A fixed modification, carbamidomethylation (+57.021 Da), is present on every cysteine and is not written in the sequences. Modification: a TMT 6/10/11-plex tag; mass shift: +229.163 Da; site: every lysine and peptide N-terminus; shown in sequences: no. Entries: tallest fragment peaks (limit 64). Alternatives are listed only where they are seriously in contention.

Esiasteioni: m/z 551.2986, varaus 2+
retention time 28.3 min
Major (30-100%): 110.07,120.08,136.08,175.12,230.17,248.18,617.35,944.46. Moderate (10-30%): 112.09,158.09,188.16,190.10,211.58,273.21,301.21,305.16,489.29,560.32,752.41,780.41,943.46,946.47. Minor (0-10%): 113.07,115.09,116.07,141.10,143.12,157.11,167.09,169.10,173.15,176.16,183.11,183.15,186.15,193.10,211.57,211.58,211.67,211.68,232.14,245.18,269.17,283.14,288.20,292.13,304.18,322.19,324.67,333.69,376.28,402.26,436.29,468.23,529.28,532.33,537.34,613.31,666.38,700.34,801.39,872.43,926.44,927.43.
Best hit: ATSAGYFR, almost certain
Chemical formula: C47[13C]4H77N12[15N]O14; Theoretical neutral mass: 1100.5817 Da; Precursor mass error: +0.8 ppm; Explained intensity: 59%; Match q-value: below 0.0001; Organism: Synechococcus sp.; Order not fixed by the main ion series: none
Ion assignments:
- y1, 175.12
- y2, 322.19
- y5, 613.31
- y6, 700.34
- y7, 801.39
- b1, 301.21
- b2, 402.26
- b3, 489.29
- b4, 560.32
- b5, 617.35
- b6, 780.41
- y1-H2O, 157.11
- y1-NH3, 158.09
- y2-NH3, 305.16
- y3-NH3, 468.23
- a1, 273.21
- a4, 532.33
- a6, 752.41
- int. AGY, 292.13
- imm(R-NH3), 112.09
- imm(F), 120.08
- imm(Y), 136.08
- whole tag, 230.17

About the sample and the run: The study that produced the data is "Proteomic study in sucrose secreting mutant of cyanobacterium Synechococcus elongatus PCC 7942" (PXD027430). Origin (species): Synechococcus elongatus PCC 7942 = FACHB-805. Proteomic analysis of a Synechococcus elongatus PCC 7942 strain engineered for inducible sucrose secretion, to see how sucrose export changes the proteome. Samples were TMT-labelled and pooled, so the single run holds several conditions mixed together. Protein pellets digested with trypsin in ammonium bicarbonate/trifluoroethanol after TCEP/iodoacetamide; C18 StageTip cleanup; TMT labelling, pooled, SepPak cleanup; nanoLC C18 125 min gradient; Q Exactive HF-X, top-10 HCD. Sample details: strain: PCC 7942. Digestion: trypsin.